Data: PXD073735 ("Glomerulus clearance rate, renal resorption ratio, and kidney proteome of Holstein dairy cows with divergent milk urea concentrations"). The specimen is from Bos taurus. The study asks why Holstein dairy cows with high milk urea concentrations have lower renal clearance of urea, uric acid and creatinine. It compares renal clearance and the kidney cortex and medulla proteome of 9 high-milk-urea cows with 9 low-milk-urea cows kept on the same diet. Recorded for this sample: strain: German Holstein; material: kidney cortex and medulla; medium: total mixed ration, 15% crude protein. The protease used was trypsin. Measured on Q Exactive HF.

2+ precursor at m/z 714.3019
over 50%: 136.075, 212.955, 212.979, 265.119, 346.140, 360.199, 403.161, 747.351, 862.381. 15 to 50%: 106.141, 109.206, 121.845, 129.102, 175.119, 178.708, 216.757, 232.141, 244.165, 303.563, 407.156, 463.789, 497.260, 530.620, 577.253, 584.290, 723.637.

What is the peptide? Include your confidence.
[-17.0265]-QYAGYDYSHQGR (prob. 99%)

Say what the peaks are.
136.075,immonium Y
175.119,y1
232.141,y2
346.140,b3
360.199,y3
403.161,b4
407.156,int(AGYD)
497.260,y4
577.253,y10 2+
584.290,y5
747.351,y6
862.381,y7

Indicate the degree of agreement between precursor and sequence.
Calculated m/z: 714.3024; error: -0.7 ppm.

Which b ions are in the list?
b3 and b4.